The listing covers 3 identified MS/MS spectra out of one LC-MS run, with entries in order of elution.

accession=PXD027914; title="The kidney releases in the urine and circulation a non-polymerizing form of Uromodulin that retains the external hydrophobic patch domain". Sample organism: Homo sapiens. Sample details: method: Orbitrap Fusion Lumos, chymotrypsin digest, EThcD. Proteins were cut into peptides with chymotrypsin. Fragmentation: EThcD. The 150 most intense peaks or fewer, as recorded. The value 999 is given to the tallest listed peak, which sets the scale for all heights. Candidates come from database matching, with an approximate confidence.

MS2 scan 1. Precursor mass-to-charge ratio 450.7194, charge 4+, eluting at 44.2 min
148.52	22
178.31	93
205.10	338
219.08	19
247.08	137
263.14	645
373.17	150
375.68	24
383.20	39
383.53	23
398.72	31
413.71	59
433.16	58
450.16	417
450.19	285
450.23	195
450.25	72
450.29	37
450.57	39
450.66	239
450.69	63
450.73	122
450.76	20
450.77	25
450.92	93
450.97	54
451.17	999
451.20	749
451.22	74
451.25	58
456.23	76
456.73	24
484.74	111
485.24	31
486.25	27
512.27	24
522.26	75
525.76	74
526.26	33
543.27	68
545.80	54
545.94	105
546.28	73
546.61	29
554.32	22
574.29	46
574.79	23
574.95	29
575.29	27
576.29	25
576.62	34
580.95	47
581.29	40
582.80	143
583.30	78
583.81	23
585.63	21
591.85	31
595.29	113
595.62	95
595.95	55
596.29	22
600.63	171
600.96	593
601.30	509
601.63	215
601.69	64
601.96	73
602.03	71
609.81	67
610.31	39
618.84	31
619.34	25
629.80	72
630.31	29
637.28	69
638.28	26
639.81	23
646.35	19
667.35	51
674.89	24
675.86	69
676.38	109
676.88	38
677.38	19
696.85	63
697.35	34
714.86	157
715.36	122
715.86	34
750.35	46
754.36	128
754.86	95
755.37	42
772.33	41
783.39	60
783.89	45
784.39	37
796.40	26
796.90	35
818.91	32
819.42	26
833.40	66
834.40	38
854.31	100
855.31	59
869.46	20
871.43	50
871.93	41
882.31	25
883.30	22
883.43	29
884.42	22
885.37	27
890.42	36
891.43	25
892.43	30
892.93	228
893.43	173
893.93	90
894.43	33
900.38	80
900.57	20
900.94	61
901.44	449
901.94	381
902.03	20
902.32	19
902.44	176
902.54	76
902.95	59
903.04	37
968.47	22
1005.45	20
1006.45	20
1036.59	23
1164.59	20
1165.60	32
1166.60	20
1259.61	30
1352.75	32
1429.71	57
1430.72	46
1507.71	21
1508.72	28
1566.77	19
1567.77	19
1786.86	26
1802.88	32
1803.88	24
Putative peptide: MSHLGRPDGVPMPDKY (confidence 99%)
Elemental formula: C78H122N22O23S2
Order not fixed by the main ion series: M1-S2, L4-G5, R6-P7
Interpreted peaks: 205.10 -> z3++, 219.08 -> b2, 373.17 -> c3, 375.68 -> y6++, 383.20 -> b11+++, 383.53 -> b11+++ iso1, 398.72 -> c7++, 456.23 -> c8++, 456.73 -> c8++ iso1, 484.74 -> c9++, 485.24 -> c4-H, 522.26 -> y4, 525.76 -> b10++, 526.26 -> b10++ iso1, 543.27 -> c5, 545.94 -> c15+++, 546.28 -> c15+++ iso1, 546.61 -> c15+++ iso2, 574.29 -> b11++, 574.79 -> b11++ iso1, 600.63 -> parent+++, 629.80 -> z11++, 630.31 -> z11++ iso1, 637.28 -> z5, 638.28 -> z5+H, 639.81 -> b12++, 696.85 -> c13++, 697.35 -> c13++ iso1, 714.86 -> z13++, 715.36 -> z13++ iso1, 715.86 -> z13++ iso2, 750.35 -> y6, 754.36 -> c14++, 754.86 -> c14++ iso1, 755.37 -> c14++ iso2, 783.39 -> z14++, 783.89 -> z14++ iso1, 784.39 -> z14++ iso2, 833.40 -> z7, 834.40 -> z7+H, 891.43 -> z8+H, 968.47 -> c9, 1005.45 -> z9, 1006.45 -> z9+H, 1164.59 -> c11, 1259.61 -> z11+H, 1429.71 -> z13+H, 1430.72 -> z13+H iso1, 1507.71 -> c14, 1508.72 -> c14 iso1, 1566.77 -> z14+H, 1567.77 -> z14+H iso1

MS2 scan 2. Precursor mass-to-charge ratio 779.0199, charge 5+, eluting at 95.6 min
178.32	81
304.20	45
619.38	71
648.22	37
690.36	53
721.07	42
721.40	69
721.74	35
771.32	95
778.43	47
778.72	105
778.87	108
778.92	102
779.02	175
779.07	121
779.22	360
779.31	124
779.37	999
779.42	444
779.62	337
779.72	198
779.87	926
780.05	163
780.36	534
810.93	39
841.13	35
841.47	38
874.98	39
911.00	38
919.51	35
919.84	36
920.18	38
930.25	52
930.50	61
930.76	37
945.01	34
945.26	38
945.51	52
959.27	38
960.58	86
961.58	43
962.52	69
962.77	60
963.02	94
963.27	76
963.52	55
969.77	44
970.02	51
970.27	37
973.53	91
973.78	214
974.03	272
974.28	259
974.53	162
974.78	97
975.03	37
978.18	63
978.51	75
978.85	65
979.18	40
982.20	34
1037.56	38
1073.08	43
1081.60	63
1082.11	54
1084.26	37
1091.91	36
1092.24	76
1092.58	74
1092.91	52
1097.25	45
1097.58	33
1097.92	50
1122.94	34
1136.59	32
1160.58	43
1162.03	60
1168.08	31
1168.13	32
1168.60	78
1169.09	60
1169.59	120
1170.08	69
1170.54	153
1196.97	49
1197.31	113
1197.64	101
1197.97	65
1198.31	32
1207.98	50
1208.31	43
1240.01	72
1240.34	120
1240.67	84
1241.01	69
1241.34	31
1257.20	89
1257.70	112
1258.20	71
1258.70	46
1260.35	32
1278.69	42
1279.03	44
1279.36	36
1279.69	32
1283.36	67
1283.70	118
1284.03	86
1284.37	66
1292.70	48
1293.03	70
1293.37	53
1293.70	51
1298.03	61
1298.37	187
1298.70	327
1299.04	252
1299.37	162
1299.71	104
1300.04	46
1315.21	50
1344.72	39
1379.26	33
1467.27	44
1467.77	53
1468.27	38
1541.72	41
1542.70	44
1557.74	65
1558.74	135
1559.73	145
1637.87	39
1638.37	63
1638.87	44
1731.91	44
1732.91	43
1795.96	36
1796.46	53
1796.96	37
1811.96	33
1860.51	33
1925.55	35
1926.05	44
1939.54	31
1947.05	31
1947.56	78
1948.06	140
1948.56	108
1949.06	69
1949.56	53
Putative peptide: TGKTITLEVEPSDTIENVKAKIQDKEGIPPDQQRL (confidence 90%)
Elemental formula: C168H284N46O59
Order not fixed by the main ion series: T1-K3, T4-T6, L7-V9, E10-E16, N17-A20, I22-Q23, D24-K25, E26-L35
Interpreted peaks: 304.20 -> c3, 619.38 -> c6, 690.36 -> z12++, 721.07 -> z19+++, 721.40 -> z19+++ iso1, 721.74 -> z19+++ iso2, 779.02 -> parent^5, 779.22 -> parent^5 iso1, 779.42 -> parent^5 iso2, 779.62 -> parent^5 iso3, 810.93 -> z14++, 874.98 -> z15++, 919.51 -> c25+++, 919.84 -> c25+++ iso1, 920.18 -> c25+++ iso2, 973.53 -> parent++++, 973.78 -> parent++++ iso1, 974.03 -> parent++++ iso2, 974.28 -> parent++++ iso3, 978.18 -> z26+++, 978.51 -> z26+++ iso1, 978.85 -> z26+++ iso2, 979.18 -> z26+++ iso3, 1091.91 -> z29+++, 1092.24 -> z29+++ iso1, 1092.58 -> z29+++ iso2, 1092.91 -> z29+++ iso3, 1097.25 -> y29+++, 1097.58 -> y29+++ iso1, 1097.92 -> y29+++ iso2, 1136.59 -> z10, 1196.97 -> z32+++, 1197.31 -> z32+++ iso1, 1197.64 -> z32+++ iso2, 1197.97 -> z32+++ iso3, 1257.20 -> c23++, 1257.70 -> c23++ iso1, 1258.20 -> c23++ iso2, 1258.70 -> c23++ iso3, 1731.91 -> c16, 1732.91 -> c16 iso1

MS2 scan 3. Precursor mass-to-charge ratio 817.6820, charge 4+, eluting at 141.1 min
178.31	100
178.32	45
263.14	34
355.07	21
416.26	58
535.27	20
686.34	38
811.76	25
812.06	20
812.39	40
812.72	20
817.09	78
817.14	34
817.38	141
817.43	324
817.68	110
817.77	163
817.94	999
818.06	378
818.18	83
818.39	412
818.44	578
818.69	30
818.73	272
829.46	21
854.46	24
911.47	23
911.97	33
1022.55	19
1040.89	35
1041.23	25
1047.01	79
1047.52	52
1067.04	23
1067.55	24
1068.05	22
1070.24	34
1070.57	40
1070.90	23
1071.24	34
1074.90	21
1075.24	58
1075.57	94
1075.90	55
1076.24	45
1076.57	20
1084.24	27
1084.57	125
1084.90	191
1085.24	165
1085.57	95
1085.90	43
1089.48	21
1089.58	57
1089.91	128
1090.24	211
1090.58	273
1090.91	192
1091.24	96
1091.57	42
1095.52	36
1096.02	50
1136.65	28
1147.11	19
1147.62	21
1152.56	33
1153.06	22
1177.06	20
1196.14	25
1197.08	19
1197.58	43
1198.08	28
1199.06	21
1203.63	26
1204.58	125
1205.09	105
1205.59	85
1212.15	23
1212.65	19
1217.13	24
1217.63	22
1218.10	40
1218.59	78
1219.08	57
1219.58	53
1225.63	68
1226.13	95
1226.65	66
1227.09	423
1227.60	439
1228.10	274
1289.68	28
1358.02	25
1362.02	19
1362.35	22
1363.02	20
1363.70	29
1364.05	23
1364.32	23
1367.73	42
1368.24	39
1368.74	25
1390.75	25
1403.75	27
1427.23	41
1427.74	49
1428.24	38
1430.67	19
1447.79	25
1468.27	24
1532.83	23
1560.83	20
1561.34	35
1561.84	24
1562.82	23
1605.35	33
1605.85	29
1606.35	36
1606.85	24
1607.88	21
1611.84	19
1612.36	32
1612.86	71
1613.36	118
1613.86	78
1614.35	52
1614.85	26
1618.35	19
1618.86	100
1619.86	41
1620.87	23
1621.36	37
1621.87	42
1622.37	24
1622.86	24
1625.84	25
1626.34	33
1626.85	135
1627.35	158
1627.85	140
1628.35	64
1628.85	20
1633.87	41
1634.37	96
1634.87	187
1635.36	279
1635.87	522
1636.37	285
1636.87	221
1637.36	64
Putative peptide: RIEDANLIPPVPDDKFQDLVDAVRAEKGF (confidence 90%)
Elemental formula: C146H231N39O46
Protein match: Thrombospondin-1 (THBS1, P07996)
Protein positions: 60-88
Order not fixed by the main ion series: R1-E3, D4-L7, I8-P10, V11-D13, K15-V20, D21-V23, A25-F29
Interpreted peaks: 416.26 -> c3, 535.27 -> z5, 817.68 -> parent++++, 829.46 -> c7, 911.47 -> z16++, 911.97 -> z16++ iso1, 1067.04 -> z19++, 1067.55 -> z19++ iso1, 1068.05 -> z19++ iso2, 1089.91 -> parent+++, 1090.24 -> parent+++ iso1, 1090.58 -> parent+++ iso2, 1090.91 -> parent+++ iso3, 1136.65 -> c10, 1147.11 -> c20++, 1147.62 -> c20++ iso1, 1289.68 -> c23++, 1367.73 -> c24++, 1368.24 -> c24++ iso1, 1368.74 -> c24++ iso2, 1427.23 -> z26++, 1427.74 -> z26++ iso1, 1428.24 -> z26++ iso2, 1447.79 -> c13, 1562.82 -> c14, 1634.37 -> parent++, 1634.87 -> parent++ iso1, 1635.36 -> parent++ iso2, 1635.87 -> parent++ iso3